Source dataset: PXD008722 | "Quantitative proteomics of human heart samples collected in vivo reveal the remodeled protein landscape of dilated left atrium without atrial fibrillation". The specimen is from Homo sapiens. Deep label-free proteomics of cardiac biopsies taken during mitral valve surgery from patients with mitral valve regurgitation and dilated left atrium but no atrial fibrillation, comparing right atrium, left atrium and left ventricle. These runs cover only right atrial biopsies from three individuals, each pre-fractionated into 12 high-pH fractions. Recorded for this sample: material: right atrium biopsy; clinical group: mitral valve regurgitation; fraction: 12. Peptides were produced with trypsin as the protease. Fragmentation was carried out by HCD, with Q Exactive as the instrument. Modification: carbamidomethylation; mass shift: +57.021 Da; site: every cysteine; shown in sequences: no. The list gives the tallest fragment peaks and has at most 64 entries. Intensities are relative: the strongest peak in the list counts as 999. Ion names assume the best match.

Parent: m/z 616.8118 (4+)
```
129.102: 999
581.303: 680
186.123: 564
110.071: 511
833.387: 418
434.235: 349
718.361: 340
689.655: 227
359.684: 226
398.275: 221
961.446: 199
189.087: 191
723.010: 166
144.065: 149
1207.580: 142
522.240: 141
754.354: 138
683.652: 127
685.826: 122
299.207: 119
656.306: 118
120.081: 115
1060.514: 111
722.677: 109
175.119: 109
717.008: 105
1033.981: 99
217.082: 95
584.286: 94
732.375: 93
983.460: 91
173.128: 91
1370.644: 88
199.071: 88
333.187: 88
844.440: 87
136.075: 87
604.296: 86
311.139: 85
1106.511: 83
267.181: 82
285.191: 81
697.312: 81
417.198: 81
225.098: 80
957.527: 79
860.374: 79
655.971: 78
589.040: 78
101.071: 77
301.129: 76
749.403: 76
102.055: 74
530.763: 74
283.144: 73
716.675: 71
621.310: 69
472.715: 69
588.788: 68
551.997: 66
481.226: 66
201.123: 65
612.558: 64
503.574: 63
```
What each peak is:
y1+ +R 175.119
y3+ +SA 333.187
y4+ +T 434.235
y5+ +F 581.303
y6+ +H 718.361
y6++ 359.684
y7+ +N(+0.98) 833.387
y7++ 417.198
y8+ +Q 961.446
y8++ 481.226
y9+ +V 1060.514
y9++ 530.763
y10+ +F 1207.580
y10++ 604.296
y11+ +Y 1370.644
y11++ 685.826
y12++ +H 754.354
y16++ 983.460
y16+++ 655.971
y17++ +T 1033.981
y17+++ 689.655
y18+++ +V 722.677
b3+ +IGK 299.207
b4+ +V 398.275
b8+ 844.440
b9+ +L 957.527
y8-NH3++ 472.715
prec-NH3++++ 612.558
int. VT-CO 173.128
int. GK 186.123
int. TS 189.087
int. SE-H2O 199.071
int. VT 201.123
int. SE 217.082
int. YF-CO 283.144
int. GKV 285.191
int. HY 301.129
int. YF 311.139
immonium Q 101.071
immonium E 102.055
immonium H 110.071
immonium F 120.081
immonium Y 136.075
y16+++ isotope 656.306
y18+++ isotope 723.010
Peptide call: IGKVTSEELHYFVQN(+0.98)HFTSAR
Confidence: near certain
Formula: C111H166N30O34; Calculated mass: 2463.2183 Da; Intensity explained: 73%; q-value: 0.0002; Protein: Cytochrome b-c1 complex subunit 2, mitochondrial (UQCRC2, P22695); Residues: 197-217; Species: Homo sapiens